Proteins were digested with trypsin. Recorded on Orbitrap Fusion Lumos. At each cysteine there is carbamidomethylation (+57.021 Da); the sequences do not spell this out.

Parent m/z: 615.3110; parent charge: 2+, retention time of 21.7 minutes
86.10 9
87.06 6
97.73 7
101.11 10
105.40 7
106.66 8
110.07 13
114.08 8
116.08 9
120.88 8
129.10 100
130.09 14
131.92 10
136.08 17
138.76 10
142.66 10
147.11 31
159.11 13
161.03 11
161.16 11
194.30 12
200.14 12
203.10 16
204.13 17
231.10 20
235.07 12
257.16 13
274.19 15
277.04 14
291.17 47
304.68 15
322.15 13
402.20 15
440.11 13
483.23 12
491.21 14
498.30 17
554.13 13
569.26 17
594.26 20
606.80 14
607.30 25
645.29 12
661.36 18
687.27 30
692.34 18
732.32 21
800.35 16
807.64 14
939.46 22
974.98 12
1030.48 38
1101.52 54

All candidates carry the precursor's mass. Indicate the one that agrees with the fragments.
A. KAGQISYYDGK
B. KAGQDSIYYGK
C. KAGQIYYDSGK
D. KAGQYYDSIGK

C: KAGQIYYDSGK.

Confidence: almost certain
Assigned peaks: 129.10 y(1)-H2O; 1101.52 y(10); 291.17 y(3); 1030.48 y(9); 147.11 y(1); 939.46 b(8); 732.32 y(6); 661.36 b(6); 569.26 y(5); 498.30 b(5); 136.08 Imm-Y; 204.13 y(2); 130.09 y(1)-NH3; 606.80 precursor-NH3++; 257.16 b(3); 200.14 b(2); 101.11 a(1); 86.10 Imm-L/I